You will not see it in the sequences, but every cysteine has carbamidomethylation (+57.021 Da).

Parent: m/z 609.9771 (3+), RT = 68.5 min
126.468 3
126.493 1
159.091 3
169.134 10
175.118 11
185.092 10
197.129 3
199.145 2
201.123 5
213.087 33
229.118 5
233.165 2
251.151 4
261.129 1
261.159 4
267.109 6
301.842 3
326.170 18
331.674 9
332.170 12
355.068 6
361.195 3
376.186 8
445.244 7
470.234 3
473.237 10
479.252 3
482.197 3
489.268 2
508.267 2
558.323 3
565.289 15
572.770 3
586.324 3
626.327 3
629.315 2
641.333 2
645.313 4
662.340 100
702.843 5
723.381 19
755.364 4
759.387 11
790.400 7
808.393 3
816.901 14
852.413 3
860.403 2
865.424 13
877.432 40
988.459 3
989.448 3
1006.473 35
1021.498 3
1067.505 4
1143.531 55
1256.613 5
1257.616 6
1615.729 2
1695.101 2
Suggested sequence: VPDLFLHESQPGFWR
Chance of being right: 99%
Runners-up: none
Modifications: none
Chemical formula: C87H122N22O22
Theoretical neutral mass: 1826.9104 Da
Precursor error: -0.5 ppm
Explained intensity: 79%
From protein: FAD/NAD(P)-binding domain-containing protein (SMACR_05687, A0A8S8ZW16)
Protein positions: 65-79
Organism: Sordaria macrospora
Observed mass: 1826.909 Da
Order taken from the database: V1-P2, D3-F5
Interpreted peaks:
662.340,y5
1143.531,y9
877.432,y7
1006.473,y8
213.087,internal PD
723.381,internal PDLFLH
326.170,internal PDL
565.289,y4
175.118,y1
185.092,internal PD-CO
169.134,a2
473.237,internal PDLF
331.674,y5++
376.186,internal DLF
790.400,y6
267.109,internal HE
1257.616,y10 iso1
1256.613,y10
229.118,internal DL
201.123,internal DL-CO
645.313,y5-NH3
251.151,internal LH
261.159,internal LF
197.129,b2
989.448,y8-NH3
361.195,y2
988.459,y8-H2O
586.324,internal PDLFL
482.197,internal HESQ
159.091,imm W
860.403,y7-NH3
233.165,internal LF-CO
508.267,y3
489.268,internal DLFL

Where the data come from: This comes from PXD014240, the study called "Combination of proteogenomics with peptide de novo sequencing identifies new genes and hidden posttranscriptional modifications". The sample under study is from Sordaria macrospora. Recorded for this sample: strain: R19027 (wild type); genotype: wild type; genome: PRJNA391581; material: mycelium; time: 7 days; medium: BMM liquid medium; method: trypsin digestion, pH 8. The sample was digested using trypsin.